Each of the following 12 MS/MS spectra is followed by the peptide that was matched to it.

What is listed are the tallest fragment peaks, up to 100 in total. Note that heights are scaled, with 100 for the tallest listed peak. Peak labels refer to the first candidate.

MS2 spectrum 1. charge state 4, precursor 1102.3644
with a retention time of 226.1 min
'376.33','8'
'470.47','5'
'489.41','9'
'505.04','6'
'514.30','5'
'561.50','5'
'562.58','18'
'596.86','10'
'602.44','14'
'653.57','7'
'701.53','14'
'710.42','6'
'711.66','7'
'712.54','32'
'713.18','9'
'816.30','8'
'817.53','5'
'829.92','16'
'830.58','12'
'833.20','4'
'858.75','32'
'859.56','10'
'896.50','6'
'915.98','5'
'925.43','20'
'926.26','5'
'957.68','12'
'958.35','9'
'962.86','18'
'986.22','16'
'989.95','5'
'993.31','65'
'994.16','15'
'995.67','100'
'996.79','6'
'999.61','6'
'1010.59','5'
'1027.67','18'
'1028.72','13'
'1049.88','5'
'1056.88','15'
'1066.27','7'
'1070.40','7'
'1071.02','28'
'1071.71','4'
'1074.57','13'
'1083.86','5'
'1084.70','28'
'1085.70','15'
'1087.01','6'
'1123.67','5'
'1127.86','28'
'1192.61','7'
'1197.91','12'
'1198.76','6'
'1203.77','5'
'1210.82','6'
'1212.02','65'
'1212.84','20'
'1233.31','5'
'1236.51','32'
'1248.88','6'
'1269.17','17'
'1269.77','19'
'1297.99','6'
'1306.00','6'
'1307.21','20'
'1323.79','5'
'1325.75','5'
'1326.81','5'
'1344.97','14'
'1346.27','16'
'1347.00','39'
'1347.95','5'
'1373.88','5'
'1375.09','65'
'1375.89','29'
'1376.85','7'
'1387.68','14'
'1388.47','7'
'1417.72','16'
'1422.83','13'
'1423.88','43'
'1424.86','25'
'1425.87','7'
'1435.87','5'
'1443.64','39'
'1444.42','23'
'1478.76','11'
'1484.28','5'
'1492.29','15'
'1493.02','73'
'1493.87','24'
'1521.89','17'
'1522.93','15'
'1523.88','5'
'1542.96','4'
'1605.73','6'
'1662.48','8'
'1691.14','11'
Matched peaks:
376.33 → y1
489.41 → y2
602.44 → y3
701.53 → y4
1027.67 → y7
1084.70 → y8
1423.88 → y11
1212.02 → y19²⁺
1297.99 → y21²⁺
1346.27 → y22²⁺
1375.09 → y23²⁺
1443.64 → y24²⁺
962.86 → y24³⁺
1493.02 → y25²⁺
710.42 → b5
896.50 → b7
1123.67 → b9
562.58 → b9²⁺
1210.82 → b10
1323.79 → b11
1422.83 → b12
1521.89 → b13
829.92 → b14²⁺
858.75 → b15²⁺
993.31 → b18²⁺
1049.88 → b19²⁺
1127.86 → b20²⁺
1248.88 → b22²⁺
1387.68 → b24²⁺
925.43 → b24³⁺
1435.87 → b25²⁺
957.68 → b25³⁺
1492.29 → b26²⁺
1192.61 → b10-H2O
995.67 → y25³⁺ or b26³⁺
1197.91 → y9 or b32³⁺
1269.17 → y20²⁺ or b34³⁺
1028.72 → y7 13C
1085.70 → y8 13C
1424.86 → y11 13C
1522.93 → b13 13C
Call: (ac)-AAPAK(tmt)GENLSLVVHGPGDIRLENYPIPELGPNDVLLK(tmt)
Probability correct: 0.99
Error: -3.0 ppm

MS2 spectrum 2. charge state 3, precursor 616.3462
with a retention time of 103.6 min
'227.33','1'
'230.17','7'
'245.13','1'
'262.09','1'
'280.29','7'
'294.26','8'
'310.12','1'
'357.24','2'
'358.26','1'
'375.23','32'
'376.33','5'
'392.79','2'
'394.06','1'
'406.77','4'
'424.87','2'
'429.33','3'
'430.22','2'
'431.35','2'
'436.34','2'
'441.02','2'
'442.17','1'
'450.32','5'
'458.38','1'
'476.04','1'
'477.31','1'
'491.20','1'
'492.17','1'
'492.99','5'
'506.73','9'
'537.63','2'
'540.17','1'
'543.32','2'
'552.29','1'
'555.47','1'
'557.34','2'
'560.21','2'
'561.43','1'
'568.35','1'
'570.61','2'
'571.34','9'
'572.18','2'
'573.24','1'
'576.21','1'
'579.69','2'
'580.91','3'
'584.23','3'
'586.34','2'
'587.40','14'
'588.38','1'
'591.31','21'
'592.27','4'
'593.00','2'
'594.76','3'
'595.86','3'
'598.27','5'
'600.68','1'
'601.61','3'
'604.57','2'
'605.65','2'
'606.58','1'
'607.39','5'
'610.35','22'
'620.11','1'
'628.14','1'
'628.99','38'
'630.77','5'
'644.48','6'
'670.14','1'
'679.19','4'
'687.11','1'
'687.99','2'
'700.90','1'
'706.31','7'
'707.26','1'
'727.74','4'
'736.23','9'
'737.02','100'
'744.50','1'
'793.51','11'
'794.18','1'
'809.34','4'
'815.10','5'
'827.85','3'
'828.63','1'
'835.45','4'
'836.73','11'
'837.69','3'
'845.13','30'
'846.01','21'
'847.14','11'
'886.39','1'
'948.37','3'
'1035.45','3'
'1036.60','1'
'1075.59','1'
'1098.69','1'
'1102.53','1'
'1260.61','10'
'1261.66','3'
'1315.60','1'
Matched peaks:
375.23 → y3
591.31 → y5
706.31 → y6
835.45 → y7
948.37 → y8
1035.45 → y9
1260.61 → y11
630.77 → y11²⁺
587.40 → b1
294.26 → b1²⁺
406.77 → b3²⁺
450.32 → b4²⁺
506.73 → b5²⁺
571.34 → b6²⁺
628.99 → b7²⁺
737.02 → b9²⁺
793.51 → b10²⁺
836.73 → b11²⁺
610.35 → prec-H2O³⁺
376.33 → y3 13C
588.38 → b1 13C
592.27 → y5 13C
707.26 → y6 13C
1036.60 → y9 13C
1261.66 → y11 13C
Call: (tmt)-K(tmt)PQSLEDTDLSR
Probability correct: 0.99
Error: -1.8 ppm

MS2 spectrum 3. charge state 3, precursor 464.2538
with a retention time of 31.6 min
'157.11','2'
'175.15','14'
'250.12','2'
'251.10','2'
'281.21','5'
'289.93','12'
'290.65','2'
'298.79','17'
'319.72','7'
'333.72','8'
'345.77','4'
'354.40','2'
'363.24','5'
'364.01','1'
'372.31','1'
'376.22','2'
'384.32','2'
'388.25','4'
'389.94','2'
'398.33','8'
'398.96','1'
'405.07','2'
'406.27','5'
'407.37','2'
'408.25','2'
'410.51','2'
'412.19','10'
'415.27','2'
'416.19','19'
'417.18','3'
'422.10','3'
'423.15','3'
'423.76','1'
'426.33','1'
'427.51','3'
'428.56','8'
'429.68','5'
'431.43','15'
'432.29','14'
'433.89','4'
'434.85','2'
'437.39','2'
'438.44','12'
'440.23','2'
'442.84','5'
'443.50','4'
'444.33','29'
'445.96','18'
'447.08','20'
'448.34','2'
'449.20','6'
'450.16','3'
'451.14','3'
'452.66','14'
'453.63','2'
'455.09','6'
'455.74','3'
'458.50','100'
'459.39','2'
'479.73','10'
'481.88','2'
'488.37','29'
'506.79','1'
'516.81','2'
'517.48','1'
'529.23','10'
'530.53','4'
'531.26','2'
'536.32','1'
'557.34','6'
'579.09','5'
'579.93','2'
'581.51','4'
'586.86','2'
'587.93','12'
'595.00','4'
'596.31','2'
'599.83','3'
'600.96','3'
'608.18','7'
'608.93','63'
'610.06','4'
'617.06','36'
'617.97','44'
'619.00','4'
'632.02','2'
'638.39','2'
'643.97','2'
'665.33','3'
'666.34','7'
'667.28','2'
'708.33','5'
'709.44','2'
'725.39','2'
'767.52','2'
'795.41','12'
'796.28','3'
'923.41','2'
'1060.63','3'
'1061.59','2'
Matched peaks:
175.15 → y1
596.31 → y4
298.79 → y4²⁺
725.39 → y5
488.37 → y7²⁺
416.19 → b2
529.23 → b3
666.34 → b4
333.72 → b4²⁺
795.41 → b5
398.33 → b5²⁺
923.41 → b6
1060.63 → b7
608.93 → b8²⁺
708.33 → y5-NH3
388.25 → a2
479.73 → y7-NH3²⁺ or y7-H2O²⁺
458.50 → prec-H2O³⁺
417.18 → b2 13C
667.28 → b4 13C
709.44 → y5-NH3 13C
796.28 → b5 13C
1061.59 → b7 13C
Call: (tmt)-GELHEQHRR
Probability correct: 0.99
Error: -2.3 ppm

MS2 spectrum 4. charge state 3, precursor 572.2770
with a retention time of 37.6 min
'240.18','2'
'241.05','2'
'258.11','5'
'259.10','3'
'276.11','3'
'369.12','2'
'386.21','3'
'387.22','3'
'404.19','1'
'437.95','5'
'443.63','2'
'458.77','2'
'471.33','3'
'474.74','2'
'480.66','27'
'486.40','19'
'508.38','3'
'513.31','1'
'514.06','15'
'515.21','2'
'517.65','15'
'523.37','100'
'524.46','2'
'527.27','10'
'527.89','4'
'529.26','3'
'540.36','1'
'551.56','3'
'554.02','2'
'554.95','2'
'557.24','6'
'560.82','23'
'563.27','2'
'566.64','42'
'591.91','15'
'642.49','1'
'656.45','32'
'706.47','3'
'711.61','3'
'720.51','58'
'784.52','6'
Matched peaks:
276.11 → y2
527.27 → b8²⁺
591.91 → b9²⁺
656.45 → b10²⁺
720.51 → b11²⁺
480.66 → b11³⁺
784.52 → b12²⁺
258.11 → y2-H2O
386.21 → y3-H2O
387.22 → y3-NH3
557.24 → b3-NH3
514.06 → y9-H2O²⁺ or y9-NH3²⁺
566.64 → prec-H2O³⁺
Call: (tmt)-SRTPSASHEEQQE
Probability correct: 0.99
Error: -1.7 ppm

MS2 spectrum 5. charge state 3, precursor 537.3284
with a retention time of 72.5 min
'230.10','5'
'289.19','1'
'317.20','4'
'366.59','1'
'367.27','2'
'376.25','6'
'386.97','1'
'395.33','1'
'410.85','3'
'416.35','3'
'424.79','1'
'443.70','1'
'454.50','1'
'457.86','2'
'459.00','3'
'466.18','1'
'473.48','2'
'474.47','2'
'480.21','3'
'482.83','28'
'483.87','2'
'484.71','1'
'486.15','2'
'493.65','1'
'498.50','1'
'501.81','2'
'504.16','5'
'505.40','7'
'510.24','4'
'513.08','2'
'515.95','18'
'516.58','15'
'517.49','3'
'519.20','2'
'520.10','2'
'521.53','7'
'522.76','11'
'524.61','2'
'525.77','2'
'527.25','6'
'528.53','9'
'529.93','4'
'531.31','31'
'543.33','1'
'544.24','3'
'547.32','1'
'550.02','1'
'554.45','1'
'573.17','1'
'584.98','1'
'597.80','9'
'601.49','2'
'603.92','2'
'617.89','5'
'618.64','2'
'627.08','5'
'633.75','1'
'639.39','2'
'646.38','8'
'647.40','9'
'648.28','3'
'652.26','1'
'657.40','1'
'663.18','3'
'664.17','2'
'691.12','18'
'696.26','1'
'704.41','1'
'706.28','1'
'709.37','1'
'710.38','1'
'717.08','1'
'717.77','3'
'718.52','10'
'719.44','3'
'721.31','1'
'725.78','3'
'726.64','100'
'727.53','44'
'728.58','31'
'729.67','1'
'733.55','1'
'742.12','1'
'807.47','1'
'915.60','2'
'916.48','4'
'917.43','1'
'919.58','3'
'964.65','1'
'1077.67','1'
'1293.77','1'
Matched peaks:
376.25 → y1
410.85 → y3²⁺
482.83 → y5²⁺
597.80 → y7²⁺
647.40 → y8²⁺
317.20 → b1
416.35 → b2
646.38 → b4
617.89 → b8²⁺
531.31 → prec-H2O³⁺
Call: (tmt)-SVTEGSSK(tmt)K(tmt)
Probability correct: 0.99
Error: -1.3 ppm

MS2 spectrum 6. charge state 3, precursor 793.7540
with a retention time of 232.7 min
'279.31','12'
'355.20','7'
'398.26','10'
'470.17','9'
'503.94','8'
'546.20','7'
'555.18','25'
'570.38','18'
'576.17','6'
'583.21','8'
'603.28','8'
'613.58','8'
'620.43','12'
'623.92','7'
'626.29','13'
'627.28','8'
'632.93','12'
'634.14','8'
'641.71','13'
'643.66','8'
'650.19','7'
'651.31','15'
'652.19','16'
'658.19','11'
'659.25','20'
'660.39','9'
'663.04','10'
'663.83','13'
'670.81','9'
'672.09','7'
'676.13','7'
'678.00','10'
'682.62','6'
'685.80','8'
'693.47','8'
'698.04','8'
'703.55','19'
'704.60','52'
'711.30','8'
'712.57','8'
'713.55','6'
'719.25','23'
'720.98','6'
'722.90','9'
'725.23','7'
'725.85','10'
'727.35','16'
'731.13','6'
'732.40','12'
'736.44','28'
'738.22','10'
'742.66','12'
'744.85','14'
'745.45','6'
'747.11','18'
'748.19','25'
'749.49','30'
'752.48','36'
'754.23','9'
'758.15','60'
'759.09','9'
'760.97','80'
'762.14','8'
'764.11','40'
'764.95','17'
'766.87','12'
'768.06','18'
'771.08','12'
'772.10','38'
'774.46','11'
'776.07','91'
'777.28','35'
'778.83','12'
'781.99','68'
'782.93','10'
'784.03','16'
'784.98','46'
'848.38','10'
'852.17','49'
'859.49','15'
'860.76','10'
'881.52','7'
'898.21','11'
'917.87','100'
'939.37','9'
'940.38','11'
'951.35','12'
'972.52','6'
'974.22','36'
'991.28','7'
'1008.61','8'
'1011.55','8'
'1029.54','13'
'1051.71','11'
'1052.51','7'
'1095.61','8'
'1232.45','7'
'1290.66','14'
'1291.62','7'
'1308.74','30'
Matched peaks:
546.20 → y5
659.25 → y6
859.49 → y8
972.52 → y9
1029.54 → y10
620.43 → b4
1051.71 → b8
676.13 → b12²⁺
704.60 → b13²⁺
760.97 → b14²⁺
917.87 → b17²⁺
974.22 → b18²⁺
1011.55 → y10-H2O
852.17 → b16-H2O²⁺
660.39 → y6 13C
Call: (tmt)-YAVGSAC(cam)IGGGQGISLIIQNTA
Probability correct: 0.90
Error: -2.7 ppm

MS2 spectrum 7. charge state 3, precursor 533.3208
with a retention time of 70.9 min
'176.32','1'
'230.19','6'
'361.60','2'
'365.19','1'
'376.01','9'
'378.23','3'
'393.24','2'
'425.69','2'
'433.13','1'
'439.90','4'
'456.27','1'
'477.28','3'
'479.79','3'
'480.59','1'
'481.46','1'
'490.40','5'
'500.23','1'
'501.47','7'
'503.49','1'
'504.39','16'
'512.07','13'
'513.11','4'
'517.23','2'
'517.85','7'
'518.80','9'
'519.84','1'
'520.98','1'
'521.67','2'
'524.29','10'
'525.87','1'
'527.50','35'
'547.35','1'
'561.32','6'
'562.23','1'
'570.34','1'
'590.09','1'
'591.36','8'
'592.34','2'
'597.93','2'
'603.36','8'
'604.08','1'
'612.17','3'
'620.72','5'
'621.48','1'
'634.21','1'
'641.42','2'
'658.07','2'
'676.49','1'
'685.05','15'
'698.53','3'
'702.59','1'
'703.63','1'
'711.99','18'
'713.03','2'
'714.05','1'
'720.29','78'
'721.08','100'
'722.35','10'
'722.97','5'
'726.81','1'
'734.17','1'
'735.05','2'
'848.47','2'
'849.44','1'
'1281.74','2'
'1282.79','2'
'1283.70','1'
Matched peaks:
477.28 → y2
591.36 → y3
720.29 → y4
393.24 → b1
439.90 → b3²⁺
504.39 → b4²⁺
561.32 → b5²⁺
612.17 → b6²⁺
722.35 → a2
376.01 → y1 or b2²⁺
527.50 → prec-H2O³⁺
592.34 → y3 13C
Call: (tmt)-YK(tmt)QENTK(tmt)
Probability correct: 0.99
Error: -2.4 ppm

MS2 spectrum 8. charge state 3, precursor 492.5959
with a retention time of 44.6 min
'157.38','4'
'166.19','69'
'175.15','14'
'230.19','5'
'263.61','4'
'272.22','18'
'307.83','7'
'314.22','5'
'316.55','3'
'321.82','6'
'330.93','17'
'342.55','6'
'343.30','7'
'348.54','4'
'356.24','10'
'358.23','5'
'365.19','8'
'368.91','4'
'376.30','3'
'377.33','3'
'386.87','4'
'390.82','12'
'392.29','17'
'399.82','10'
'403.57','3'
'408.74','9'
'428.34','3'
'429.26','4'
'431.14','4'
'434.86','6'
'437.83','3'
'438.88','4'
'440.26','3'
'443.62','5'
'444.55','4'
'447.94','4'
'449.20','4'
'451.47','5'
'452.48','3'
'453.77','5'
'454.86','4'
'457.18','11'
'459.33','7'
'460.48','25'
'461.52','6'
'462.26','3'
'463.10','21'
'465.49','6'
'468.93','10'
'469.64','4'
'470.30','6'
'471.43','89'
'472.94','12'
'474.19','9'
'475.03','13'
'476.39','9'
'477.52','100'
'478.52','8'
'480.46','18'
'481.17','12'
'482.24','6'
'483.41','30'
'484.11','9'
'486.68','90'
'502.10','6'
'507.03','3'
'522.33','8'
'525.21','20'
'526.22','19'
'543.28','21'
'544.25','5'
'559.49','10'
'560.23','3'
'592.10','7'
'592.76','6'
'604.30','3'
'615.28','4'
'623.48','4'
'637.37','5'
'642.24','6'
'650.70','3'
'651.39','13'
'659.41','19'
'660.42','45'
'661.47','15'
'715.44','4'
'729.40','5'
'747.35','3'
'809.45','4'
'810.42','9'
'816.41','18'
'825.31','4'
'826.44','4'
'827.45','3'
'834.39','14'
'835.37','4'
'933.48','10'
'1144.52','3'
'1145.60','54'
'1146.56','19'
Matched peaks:
175.15 → y1
166.19 → y2²⁺
543.28 → y4
272.22 → y4²⁺
816.41 → y7
459.33 → y8²⁺
358.23 → b1
660.42 → b5
747.35 → b6
834.39 → b7
933.48 → b8
1145.60 → b10
651.39 → b11²⁺
314.22 → y2-NH3
525.21 → y4-H2O
356.24 → y6-H2O²⁺
399.82 → y7-H2O²⁺
522.33 → y10-H2O²⁺
408.74 → y7²⁺ or b7-H2O²⁺
486.68 → prec-H2O³⁺
544.25 → y4 13C
661.47 → b5 13C
835.37 → b7 13C
1146.56 → b10 13C
Call: (tmt)-QGSGTSSVPDRR
Probability correct: 0.99
Error: -2.2 ppm

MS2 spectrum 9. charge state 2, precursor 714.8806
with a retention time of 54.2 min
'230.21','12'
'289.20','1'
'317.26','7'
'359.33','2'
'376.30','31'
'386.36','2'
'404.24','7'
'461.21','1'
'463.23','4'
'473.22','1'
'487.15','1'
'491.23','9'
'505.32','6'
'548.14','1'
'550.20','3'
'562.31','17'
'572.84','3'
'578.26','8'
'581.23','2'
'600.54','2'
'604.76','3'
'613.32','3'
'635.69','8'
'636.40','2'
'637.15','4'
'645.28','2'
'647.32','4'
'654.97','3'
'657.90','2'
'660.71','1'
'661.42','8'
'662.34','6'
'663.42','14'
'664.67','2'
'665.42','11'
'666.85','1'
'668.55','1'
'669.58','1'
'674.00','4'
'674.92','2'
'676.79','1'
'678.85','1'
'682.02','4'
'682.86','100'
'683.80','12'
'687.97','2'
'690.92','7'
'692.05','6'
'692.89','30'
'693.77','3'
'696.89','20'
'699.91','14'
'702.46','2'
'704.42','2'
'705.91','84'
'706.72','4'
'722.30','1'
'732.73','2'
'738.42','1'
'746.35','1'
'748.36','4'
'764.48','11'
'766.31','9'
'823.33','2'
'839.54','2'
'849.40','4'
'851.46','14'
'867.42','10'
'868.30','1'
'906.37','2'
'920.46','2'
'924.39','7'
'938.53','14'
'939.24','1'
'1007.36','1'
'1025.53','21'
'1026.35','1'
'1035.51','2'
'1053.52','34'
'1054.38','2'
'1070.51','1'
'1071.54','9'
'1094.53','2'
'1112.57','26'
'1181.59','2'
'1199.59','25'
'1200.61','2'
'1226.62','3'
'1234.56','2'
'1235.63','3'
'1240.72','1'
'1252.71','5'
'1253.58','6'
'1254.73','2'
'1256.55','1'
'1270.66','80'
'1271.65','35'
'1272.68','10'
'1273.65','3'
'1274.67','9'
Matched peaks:
505.32 → y2
562.31 → y3
663.42 → y4
764.48 → y5
851.46 → y6
938.53 → y7
1025.53 → y8
1112.57 → y9
317.26 → b1
404.24 → b2
491.23 → b3
578.26 → b4
665.42 → b5
766.31 → b6
867.42 → b7
924.39 → b8
1053.52 → b9
359.33 → y1-NH3
920.46 → y7-H2O
1094.53 → y9-H2O
647.32 → b5-H2O
748.36 → b6-H2O
849.40 → b7-H2O
1035.51 → b9-H2O
463.23 → a3
376.30 → y1 or a2
705.91 → prec-H2O²⁺
868.30 → b7 13C
1026.35 → y8 13C
1054.38 → b9 13C
Call: (tmt)-SSSSSTTGEK(tmt)
Probability correct: 0.99
Error: -3.0 ppm

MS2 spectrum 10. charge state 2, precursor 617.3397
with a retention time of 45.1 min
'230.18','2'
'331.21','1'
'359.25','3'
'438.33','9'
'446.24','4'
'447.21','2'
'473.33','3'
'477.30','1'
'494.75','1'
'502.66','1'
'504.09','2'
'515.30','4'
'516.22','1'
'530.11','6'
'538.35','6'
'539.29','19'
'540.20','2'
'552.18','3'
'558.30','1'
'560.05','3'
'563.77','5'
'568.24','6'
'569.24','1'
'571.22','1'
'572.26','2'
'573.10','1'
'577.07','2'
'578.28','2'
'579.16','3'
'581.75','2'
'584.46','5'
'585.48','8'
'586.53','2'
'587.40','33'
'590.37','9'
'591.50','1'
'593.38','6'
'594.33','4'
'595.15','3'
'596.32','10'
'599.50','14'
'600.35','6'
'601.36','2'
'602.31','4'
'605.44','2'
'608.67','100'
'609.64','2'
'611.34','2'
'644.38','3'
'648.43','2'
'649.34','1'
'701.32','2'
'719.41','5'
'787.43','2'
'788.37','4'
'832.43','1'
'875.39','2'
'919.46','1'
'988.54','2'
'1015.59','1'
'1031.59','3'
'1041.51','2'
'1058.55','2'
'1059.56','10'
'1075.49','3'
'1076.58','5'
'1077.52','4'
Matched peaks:
590.37 → y6
719.41 → y7
875.39 → y8
438.33 → y8²⁺
359.25 → b1
515.30 → b2
644.38 → b3
1059.56 → b8
701.32 → y7-H2O
1031.59 → a8
608.67 → prec-H2O²⁺
516.22 → b2 13C
591.50 → y6 13C
Call: (tmt)-ERELGSSAR
Probability correct: 0.95
Error: -2.2 ppm

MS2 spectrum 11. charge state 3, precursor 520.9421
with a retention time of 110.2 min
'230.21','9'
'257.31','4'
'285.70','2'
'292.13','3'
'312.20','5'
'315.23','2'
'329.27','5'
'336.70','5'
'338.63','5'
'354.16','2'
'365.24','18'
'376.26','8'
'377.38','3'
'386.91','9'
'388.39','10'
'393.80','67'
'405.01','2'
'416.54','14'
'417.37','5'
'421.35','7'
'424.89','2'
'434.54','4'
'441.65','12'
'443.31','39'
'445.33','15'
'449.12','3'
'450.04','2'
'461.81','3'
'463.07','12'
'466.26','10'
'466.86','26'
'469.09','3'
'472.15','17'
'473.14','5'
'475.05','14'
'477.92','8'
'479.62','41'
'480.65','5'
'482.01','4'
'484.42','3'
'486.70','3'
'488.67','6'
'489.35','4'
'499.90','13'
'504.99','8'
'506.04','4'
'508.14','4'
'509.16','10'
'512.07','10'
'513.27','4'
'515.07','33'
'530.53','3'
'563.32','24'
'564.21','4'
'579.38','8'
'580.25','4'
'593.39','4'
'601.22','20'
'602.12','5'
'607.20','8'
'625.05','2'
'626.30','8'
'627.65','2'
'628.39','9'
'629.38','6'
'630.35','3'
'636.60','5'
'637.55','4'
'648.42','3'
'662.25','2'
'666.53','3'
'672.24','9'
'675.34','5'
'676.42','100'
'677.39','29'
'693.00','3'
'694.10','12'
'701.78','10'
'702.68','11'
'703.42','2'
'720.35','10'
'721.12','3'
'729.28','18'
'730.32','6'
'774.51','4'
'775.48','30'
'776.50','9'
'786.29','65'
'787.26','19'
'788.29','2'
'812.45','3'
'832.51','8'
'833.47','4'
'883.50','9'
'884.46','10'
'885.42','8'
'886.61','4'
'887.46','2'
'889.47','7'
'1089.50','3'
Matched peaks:
312.20 → y2
472.15 → y3
601.22 → y4
672.24 → y5
729.28 → y6
786.29 → y7
393.80 → y7²⁺
443.31 → y8²⁺
499.90 → y9²⁺
563.32 → b3
676.42 → b4
775.48 → b5
388.39 → b5²⁺
832.51 → b6
889.47 → b7
445.33 → b7²⁺
1089.50 → b9
694.10 → b11²⁺
365.24 → a1 or y6²⁺
515.07 → prec-H2O³⁺
473.14 → y3 13C
564.21 → b3 13C
602.12 → y4 13C
677.39 → b4 13C
730.32 → y6 13C
776.50 → b5 13C
787.26 → y7 13C
833.47 → b6 13C
Call: (tmt)-YGLLVGGAEC(cam)HR
Probability correct: 0.99
Error: -2.3 ppm

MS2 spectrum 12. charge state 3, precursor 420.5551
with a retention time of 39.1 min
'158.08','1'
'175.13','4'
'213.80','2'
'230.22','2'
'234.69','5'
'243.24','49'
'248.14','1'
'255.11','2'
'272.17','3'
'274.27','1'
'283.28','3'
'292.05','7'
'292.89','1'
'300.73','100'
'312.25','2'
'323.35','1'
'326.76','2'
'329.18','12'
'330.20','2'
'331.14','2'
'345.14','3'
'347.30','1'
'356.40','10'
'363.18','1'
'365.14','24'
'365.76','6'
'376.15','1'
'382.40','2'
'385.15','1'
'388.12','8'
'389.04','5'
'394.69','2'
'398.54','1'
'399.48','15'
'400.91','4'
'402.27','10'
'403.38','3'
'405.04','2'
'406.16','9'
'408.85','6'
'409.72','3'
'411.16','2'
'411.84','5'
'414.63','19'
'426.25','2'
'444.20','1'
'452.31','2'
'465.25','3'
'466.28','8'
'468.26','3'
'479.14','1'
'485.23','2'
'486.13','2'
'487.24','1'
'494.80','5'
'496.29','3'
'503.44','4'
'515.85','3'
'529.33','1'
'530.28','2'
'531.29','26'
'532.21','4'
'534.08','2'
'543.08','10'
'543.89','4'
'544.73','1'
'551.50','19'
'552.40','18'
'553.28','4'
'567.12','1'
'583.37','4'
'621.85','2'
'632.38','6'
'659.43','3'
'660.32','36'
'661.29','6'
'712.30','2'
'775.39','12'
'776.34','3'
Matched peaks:
175.13 → y1
272.17 → y2
329.18 → y3
485.23 → y4
243.24 → y4²⁺
300.73 → y5²⁺
365.14 → y6²⁺
465.25 → y8²⁺
402.27 → b2
531.29 → b3
660.32 → b4
775.39 → b5
466.28 → b6²⁺
494.80 → b7²⁺
543.08 → b8²⁺
356.40 → y6-H2O²⁺
414.63 → prec-H2O³⁺
403.38 → b2 13C
532.21 → b3 13C
661.29 → b4 13C
776.34 → b5 13C
Call: (tmt)-TAEEDRGPR
Probability correct: 0.99
Error: -2.7 ppm

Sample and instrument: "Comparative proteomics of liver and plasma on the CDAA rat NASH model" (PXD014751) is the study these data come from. Organism of origin: Rattus norvegicus. Liver homogenised, or plasma depleted of six abundant proteins; SDS denaturation, TCEP/iodoacetamide, acetone precipitation, trypsin/LysC digest, TMT labelling, high-pH reversed-phase fractionation into 8 fractions; nanoLC C18 75 cm, Orbitrap Fusion Lumos SPS-MS3. Conditions of this sample: strain: Han Wistar (RjHan:WI); time: 12 weeks on diet; diet: CDAA and CSAA animals mixed in one TMT plex. Protein digestion was performed with trypsin. Precursors were fragmented using CID; instrument: Orbitrap Fusion Lumos. MS2 resolution: low (0.5 m/z tolerance).